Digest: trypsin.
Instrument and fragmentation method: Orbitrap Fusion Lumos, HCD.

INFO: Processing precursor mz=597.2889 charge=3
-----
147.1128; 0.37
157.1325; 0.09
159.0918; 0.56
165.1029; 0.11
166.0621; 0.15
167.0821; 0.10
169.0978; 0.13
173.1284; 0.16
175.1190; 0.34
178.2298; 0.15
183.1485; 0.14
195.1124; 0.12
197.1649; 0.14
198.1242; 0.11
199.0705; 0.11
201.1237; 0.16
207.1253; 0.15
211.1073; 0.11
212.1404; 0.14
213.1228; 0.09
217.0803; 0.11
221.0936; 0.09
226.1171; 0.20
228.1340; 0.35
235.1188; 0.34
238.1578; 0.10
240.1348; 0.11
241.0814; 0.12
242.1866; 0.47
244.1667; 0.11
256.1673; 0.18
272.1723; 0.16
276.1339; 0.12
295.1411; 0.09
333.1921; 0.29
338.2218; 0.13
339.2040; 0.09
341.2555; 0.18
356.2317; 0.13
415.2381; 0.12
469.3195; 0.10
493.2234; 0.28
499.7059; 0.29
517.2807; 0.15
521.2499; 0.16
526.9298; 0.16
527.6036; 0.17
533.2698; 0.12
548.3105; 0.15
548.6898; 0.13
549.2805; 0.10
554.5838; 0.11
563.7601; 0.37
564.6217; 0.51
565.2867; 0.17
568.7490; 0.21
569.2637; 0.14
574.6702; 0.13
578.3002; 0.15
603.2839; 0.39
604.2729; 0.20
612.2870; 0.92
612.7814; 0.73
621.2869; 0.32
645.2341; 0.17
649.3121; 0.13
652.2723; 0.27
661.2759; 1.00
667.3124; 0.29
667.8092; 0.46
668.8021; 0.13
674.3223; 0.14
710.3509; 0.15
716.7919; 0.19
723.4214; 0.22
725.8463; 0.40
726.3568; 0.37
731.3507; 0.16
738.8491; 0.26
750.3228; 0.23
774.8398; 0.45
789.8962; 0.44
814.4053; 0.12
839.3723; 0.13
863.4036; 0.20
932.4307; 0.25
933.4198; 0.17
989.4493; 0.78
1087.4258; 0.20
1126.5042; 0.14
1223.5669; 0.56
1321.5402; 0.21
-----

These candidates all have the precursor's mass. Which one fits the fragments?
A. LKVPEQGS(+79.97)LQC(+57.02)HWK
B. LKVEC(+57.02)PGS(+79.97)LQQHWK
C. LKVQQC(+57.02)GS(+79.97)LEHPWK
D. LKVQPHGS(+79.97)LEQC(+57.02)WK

D; LKVQPHGS(+79.97)LEQC(+57.02)WK.

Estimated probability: 0.99
What each peak is: 147.11 y1+; 159.09 immonium W; 198.12 int QP-CO; 207.13 int PH-CO; 226.12 int QP; 228.13 int VQ; 235.12 int PH; 242.19 b2+; 333.19 y2+; 341.26 b3+; 356.23 int KVQ; 415.24 b8-H3PO4++; 469.32 b4+; 493.22 y3+; 563.76 y9-H3PO4++; 564.62 parent-H3PO4+++; 612.29 y10-H3PO4++; 621.29 y4+; 649.31 b11++; 652.27 y10-H2O++; 661.28 y10++; 716.79 y11-NH3++; 725.85 y12-H3PO4++; 750.32 y5+; 774.84 y12++; 789.90 y13-H3PO4++; 863.40 y6+; 932.43 y7-H3PO4+; 989.45 y8-H3PO4+; 1087.43 y8+; 1126.50 y9-H3PO4+; 1223.57 y10-H3PO4+; 1321.54 y10+